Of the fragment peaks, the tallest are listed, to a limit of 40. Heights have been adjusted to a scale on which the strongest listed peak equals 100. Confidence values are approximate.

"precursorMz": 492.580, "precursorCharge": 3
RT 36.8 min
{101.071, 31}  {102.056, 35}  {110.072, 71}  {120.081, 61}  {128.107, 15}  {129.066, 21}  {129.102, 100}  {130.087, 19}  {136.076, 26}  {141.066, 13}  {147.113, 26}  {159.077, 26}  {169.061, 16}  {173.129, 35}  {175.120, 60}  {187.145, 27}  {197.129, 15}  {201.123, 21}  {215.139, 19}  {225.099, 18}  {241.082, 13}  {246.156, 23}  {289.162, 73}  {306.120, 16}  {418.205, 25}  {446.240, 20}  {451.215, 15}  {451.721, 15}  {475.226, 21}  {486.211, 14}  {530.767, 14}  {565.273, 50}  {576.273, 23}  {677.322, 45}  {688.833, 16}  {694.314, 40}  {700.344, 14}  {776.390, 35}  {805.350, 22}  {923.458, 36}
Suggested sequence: VTQSHFVTTADNR (0.99)
Modifications: none; Theoretical neutral mass: 1474.7165 Da; Cleavages seen: 10 of 12; From protein: Neurobeachin (DPMN_159519, A0A9D4ELK2); Residues: 492-504; Neutral mass: 1474.718 Da
Ions assigned: 101.071: Imm-Q | 110.072: Imm-H | 120.081: Imm-F | 173.129: a2+ | 175.120: y1+ | 201.123: b2+ | 225.099: int SH | 289.162: y2+ | 475.226: y4+ | 530.767: y9++ | 565.273: y10-H2O++ | 576.273: y5+ | 677.322: y6+ | 688.833: y12++ | 700.344: b6+ | 776.390: y7+ | 923.458: y8+

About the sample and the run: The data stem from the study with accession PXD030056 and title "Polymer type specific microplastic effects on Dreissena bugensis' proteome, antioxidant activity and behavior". Sample origin: Dreissena rostriformis bugensis. Recorded for this sample: material: digestive gland. Digested with trypsin. Mass spectrometer: Q Exactive HF-X.